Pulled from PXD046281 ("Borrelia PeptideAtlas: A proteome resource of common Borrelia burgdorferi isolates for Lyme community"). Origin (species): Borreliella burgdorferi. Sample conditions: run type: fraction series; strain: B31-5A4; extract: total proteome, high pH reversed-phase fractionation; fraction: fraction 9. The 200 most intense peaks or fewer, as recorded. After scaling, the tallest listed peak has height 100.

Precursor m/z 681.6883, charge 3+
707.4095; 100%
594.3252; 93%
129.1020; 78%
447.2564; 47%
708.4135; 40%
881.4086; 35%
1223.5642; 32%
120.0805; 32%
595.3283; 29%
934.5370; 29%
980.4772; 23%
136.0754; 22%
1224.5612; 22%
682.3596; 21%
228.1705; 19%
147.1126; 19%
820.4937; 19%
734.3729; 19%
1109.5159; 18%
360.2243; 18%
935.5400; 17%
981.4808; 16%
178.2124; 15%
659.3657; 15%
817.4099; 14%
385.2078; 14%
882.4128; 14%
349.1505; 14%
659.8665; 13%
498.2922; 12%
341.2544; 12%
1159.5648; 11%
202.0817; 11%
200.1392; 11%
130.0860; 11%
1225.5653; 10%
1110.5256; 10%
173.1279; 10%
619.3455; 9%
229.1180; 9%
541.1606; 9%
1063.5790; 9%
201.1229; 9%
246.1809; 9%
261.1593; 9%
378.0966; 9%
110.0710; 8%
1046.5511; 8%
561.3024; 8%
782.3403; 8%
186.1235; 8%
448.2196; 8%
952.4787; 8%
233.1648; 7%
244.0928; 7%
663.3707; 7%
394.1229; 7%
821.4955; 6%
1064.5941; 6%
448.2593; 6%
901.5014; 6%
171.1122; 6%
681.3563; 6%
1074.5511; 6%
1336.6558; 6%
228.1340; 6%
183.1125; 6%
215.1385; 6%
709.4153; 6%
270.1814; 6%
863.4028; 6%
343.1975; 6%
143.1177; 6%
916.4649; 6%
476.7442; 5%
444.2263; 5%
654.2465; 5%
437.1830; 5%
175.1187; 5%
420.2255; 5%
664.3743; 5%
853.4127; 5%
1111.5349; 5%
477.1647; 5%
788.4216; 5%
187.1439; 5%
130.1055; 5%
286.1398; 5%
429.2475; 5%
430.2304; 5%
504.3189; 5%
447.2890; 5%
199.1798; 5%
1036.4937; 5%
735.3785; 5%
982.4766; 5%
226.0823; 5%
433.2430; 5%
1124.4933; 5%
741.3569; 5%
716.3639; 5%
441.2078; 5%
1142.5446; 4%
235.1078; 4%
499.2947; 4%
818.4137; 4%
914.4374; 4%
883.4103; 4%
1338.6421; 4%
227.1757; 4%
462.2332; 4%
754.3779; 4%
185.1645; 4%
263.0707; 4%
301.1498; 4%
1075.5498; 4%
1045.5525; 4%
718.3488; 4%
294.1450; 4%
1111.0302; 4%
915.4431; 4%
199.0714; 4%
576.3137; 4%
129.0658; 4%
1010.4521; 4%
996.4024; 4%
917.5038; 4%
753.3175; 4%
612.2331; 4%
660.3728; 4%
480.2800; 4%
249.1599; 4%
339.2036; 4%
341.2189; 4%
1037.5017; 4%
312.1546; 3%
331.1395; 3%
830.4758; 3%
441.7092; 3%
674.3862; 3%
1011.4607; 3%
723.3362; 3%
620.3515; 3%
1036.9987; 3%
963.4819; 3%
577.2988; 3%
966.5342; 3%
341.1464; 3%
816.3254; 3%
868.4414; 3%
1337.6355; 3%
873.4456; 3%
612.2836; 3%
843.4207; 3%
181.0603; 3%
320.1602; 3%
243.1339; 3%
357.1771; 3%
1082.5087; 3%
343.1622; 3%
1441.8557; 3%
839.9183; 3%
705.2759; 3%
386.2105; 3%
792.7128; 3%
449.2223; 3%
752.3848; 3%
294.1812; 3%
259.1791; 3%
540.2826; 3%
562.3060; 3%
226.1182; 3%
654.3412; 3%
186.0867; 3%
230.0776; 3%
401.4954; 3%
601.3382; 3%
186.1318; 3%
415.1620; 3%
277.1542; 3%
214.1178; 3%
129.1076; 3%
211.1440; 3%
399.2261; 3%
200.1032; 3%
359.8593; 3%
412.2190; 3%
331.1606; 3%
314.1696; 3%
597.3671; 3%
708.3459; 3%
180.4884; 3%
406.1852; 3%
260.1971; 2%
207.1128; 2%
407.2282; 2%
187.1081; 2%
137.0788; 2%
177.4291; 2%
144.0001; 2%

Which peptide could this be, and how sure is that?
VKIYDDM(+15.99)VENILFSNVK (0.99)

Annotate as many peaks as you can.
y6 = 707.4095; y5 = 594.3252; y1-H2O = 129.1020; y4 = 447.2564; y6 13C = 708.4135; b7 = 881.4086; b10 = 1223.5642; imm(F) = 120.0805; y5 13C = 595.3283; y8 = 934.5370; b8 = 980.4772; imm(Y) = 136.0754; b10 13C = 1224.5612; b2 = 228.1705; y1 = 147.1126; y7 = 820.4937; b6 = 734.3729; b9 = 1109.5159; y3 = 360.2243; y8 13C = 935.5400; b8 13C = 981.4808; b7-CH4SO = 817.4099; b7 13C = 882.4128; int(FSN) = 349.1505; b3 = 341.2544; b10-CH4SO = 1159.5648; int(SN) = 202.0817; int(NI-CO) = 200.1392; y1-NH3 = 130.0860; b10 13C2 = 1225.5653; b9 13C = 1110.5256; b5 = 619.3455; int(VE) = 229.1180; int(YDDM(+15.99)) = 541.1606; y9 = 1063.5790; int(VE-CO) = 201.1229; y2 = 246.1809; int(LF) = 261.1593; int(DDM(+15.99)) = 378.0966; y9-NH3 = 1046.5511; int(NV-CO) = 186.1235; int(FSNV) = 448.2196; a8 = 952.4787; int(LF-CO) = 233.1648; int(EN) = 244.0928; int(YDD) = 394.1229; y7 13C = 821.4955; y9 13C = 1064.5941; y4 13C = 448.2593; b11 = 1336.6558; int(NI) = 228.1340; y6 13C2 = 709.4153; b7-H2O = 863.4028; y3-NH3 = 343.1975; a7 = 853.4127; b9 13C2 = 1111.5349; int(DDM(+15.99)V) = 477.1647; y1-H2O 13C = 130.1055; y4-H2O = 429.2475; y4-NH3 = 430.2304; b4 = 504.3189; int(IL-CO) = 199.1798; b6 13C = 735.3785; b8 13C2 = 982.4766; int(EN-H2O) = 226.0823; b6-H2O = 716.3639; b7^2+ = 441.2078; int(FS) = 235.1078; b7-CH4SO 13C = 818.4137; b7 13C2 = 883.4103; int(IL) = 227.1757; int(LFSN) = 462.2332; int(DM(+15.99)) = 263.0707; int(SNV) = 301.1498; y5-H2O = 576.3137; y8-NH3 = 917.5038; int(IY-CO) = 249.1599; int(NIL) = 341.2189; int(FSN-H2O) = 331.1395; b7^2+ 13C = 441.7092; b5 13C = 620.3515; y5-NH3 = 577.2988; b10^2+ = 612.2836; int(ENI) = 357.1771; int(VEN) = 343.1622; int(FSNV) 13C = 449.2223; b5-H2O = 601.3382; int(IY) = 277.1542; int(NV) = 214.1178; b2-NH3 = 211.1440; int(FS-CO) = 207.1128; imm(Y) 13C = 137.0788

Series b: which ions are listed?
b2, b3, b4, b5, b6, b7, b8, b9, b10 and b11.

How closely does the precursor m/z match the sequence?
The error is +1.8 ppm, given a calculated m/z of 681.6871.